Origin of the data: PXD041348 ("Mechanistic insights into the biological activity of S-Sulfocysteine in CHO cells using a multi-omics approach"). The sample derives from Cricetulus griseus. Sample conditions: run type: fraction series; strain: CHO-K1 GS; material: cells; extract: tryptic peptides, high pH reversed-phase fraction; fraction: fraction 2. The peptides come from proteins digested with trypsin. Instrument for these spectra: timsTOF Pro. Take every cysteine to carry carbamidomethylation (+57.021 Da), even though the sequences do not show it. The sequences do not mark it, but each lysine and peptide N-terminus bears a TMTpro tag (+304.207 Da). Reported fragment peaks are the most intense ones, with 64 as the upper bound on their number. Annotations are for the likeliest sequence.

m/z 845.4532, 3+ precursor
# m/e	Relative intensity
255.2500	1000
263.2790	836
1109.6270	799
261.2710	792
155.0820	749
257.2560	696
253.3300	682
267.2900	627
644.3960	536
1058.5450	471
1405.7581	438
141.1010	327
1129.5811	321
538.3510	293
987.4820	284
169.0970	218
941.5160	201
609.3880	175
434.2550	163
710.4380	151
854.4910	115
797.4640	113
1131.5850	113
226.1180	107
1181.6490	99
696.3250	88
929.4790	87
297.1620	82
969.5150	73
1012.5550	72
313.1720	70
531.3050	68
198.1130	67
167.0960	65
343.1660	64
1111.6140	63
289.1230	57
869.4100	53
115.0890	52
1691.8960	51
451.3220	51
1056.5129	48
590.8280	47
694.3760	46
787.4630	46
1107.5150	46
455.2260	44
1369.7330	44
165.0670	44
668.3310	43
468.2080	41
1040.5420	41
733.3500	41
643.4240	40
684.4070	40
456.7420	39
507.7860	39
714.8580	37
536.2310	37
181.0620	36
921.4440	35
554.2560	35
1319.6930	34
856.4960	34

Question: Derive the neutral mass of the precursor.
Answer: Computed: 2533.338 Da. Method: (m/z − 1.00728) × 3.

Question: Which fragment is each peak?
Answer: 451.3220 [y1 +K], 538.3510 [y2 +S], 609.3880 [y3 +A], 710.4380 [y4 +T], 797.4640 [y5 +S], 854.4910 [y6 +G], 941.5160 [y7 +S], 1012.5550 [y8 +A], 1109.6270 [y9 +P], 590.8280 [y10++ +A], 1405.7581 [y13 +PGA], 434.2550 [b1 +E], 531.3050 [b2 +P], 644.3960 [b3 +L], 1058.5450 [b8], 1129.5811 [b9 +A], 694.3760 [y13-H2O++], 1040.5420 [b8-H2O], 226.1180 [internal-APG], 554.2560 [internal-PLGNDG]

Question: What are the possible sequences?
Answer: EPLGNDGAAPGAAPASGSTASK
Estimated confidence: near certain, 99%
Other candidates: none

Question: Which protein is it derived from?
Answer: Porphobilinogen deaminase (H671_4g12995, A0A061I1P9), residues 20 to 41 (other genes whose proteins hold it: 2).

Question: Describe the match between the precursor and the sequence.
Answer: By calculation the m/z is 845.4496, which means an error of +4.3 ppm.

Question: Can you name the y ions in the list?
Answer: y1, y2, y3, y4, y5, y6, y7, y8, y9, y10 and y13.